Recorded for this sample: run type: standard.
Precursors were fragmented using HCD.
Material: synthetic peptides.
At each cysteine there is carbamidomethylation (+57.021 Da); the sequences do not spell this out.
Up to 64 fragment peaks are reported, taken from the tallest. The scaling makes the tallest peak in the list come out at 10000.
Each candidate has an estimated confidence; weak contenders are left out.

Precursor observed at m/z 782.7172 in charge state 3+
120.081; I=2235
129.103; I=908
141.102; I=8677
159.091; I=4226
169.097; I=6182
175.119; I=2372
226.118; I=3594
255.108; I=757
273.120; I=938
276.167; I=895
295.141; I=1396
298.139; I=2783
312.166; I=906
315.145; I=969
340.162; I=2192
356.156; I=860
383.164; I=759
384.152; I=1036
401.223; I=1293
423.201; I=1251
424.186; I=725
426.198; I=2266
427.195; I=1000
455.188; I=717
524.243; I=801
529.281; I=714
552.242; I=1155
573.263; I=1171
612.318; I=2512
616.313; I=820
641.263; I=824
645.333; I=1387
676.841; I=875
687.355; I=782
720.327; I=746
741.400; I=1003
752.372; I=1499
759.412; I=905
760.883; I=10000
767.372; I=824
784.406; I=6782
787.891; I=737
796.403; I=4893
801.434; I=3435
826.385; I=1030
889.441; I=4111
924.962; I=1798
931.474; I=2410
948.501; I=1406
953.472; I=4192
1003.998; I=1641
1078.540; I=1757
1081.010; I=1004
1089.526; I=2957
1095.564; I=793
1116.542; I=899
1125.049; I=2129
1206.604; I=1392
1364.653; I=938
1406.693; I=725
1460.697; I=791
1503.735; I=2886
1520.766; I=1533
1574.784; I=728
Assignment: PAGNTGAWAPAEQFFPASNRTR
Assignment confidence: 99%
Calculated monoisotopic mass: 2345.1301 Da; Precursor mass error: -0.2 ppm; Explained intensity: 88%; Neutral mass: 2345.130 Da; Order not shown by the fragments: P10-A11, P16-R20
Marked peaks:
  175.12 y1
  276.17 y2
  801.43 y7
  401.22 y7^2
  948.50 y8
  1095.56 y9
  612.32 y10^2
  676.84 y11^2
  1520.77 y13
  760.88 y13^2
  796.40 y14^2
  889.44 y15^2
  924.96 y16^2
  953.47 y17^2
  1004.00 y18^2
  1089.53 y20^2
  1125.05 y21^2
  169.10 b2
  226.12 b3
  340.16 b4
  826.39 b9
  529.28 y4-17
  616.31 y5-17
  687.36 y6-17
  784.41 y7-17
  931.47 y8-17
  1078.54 y9-17
  1206.60 y10-17
  1406.69 y12-17
  1503.74 y13-17
  752.37 y13-17^2
  1574.78 y14-17
  787.89 y14-17^2
  1081.01 y20-17^2
  1116.54 y21-17^2
  423.20 b5-18
  424.19 b5-17
  552.24 b7-17
  141.10 a2
  312.17 a4
  255.11 int(GNT-18)
  273.12 int(GNT)
  298.14 int(PAE)
  315.15 int(GAW)
  426.20 int(PAEQ)
  573.26 int(PAEQF)
  120.08 imm F
  159.09 imm W